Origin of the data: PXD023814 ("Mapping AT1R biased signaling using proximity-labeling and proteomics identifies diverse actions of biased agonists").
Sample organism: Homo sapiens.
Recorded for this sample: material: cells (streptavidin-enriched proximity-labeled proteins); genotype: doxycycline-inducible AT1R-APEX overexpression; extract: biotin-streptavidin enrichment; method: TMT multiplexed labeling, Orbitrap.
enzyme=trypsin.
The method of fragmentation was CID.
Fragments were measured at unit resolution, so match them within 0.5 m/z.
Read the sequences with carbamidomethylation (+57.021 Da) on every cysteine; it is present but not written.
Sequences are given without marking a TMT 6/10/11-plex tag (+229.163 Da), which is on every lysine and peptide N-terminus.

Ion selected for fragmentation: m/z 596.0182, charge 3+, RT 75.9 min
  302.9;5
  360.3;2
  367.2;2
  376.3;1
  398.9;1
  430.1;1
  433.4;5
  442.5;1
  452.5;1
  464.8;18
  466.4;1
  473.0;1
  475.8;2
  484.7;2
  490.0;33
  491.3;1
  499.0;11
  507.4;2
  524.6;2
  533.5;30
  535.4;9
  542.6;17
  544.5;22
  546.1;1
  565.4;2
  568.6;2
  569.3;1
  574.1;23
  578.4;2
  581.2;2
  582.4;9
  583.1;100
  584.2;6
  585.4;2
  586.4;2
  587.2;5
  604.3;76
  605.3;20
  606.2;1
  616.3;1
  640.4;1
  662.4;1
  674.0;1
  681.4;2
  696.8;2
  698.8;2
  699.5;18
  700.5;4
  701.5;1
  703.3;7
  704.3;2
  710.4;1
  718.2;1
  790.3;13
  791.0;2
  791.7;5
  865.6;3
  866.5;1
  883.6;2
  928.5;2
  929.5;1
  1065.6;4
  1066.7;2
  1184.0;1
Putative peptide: VVASLPSISVPFGGAR
Confidence: 99%
Modified residues: only the fixed ones; Molecular formula: C79[13C]4H137N20[15N]O22; Monoisotopic mass: 1785.0352 Da; Mass error: -1.3 ppm; Share of listed intensity explained: 75%; Bond coverage: 6 of 15; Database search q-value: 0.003; Protein match: Zinc finger FYVE domain-containing protein 9 (ZFYVE9, O95405); Protein positions: 565-580; Organism: Homo sapiens; Stretches of unproven order: V1-S4, P6-I8, F12-R16
Peak labels: [(507.4, "y5"), (604.3, "y6"), (703.3, "y7"), (790.3, "y8"), (544.5, "y11²⁺"), (586.4, "b4"), (699.5, "b5"), (542.6, "b9²⁺"), (587.2, "y6-NH3"), (535.4, "y11-H2O²⁺"), (865.6, "b7-H2O"), (490.0, "b8-H2O²⁺"), (1065.6, "b9-H2O"), (533.5, "b9-H2O²⁺"), (583.1, "b10-H2O²⁺"), (499.0, "b8²⁺ or b3"), (605.3, "y6+i"), (700.5, "b5+i"), (704.3, "y7+i"), (866.5, "b7-H2O+i"), (1066.7, "b9-H2O+i")]